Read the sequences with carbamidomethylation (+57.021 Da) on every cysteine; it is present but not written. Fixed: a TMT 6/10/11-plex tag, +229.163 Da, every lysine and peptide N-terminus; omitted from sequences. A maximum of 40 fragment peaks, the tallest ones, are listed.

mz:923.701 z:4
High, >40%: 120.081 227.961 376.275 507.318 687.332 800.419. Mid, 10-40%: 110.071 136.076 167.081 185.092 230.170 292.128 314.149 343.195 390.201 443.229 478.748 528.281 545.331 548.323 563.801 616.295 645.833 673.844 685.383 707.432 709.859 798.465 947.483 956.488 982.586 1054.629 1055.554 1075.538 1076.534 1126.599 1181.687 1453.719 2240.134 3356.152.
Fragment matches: H immonium (110.071), F immonium (120.081), Y immonium (136.076), PS-H2O internal (167.081), PS internal (185.092), whole tag (230.170), y1 (376.275), b1 (390.201), y2 (507.318), b3 (616.295), b4 (687.332), y4 (707.432), b5 (800.419), b6 (947.483), b7 (1075.538), b7 isotope (1076.534), y10 (1453.719)
Candidate: CPEALFQPSFLGMEACGIHETTYN(+0.98)SIMK as its M+1 isotope
Confidence: 85%
Other candidates: something else (confidence 15%)
PTMs: deamidation on N24; Formula: C157[13C]8H254N36[15N]2O49S4; Calculated monoisotopic mass: 3689.7644 Da; Bond coverage: 10 of 27; From protein: Actin-5C (Act5C, P10987); Position in protein: 258-285; Precursor neutral mass: 3690.775 Da (M+1 peak)

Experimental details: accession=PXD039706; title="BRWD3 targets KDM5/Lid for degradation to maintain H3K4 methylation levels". Material from Drosophila melanogaster was analysed. Sample conditions: material: embryos; time: 18-24 h after egg laying; extract: anti-HA immunoprecipitation; mixed conditions: BRWD3-HA IP and Oregon-R control IP, 3 replicates each. The peptides result from digestion with trypsin. The instrument was Orbitrap Fusion, and the fragmentation method was HCD.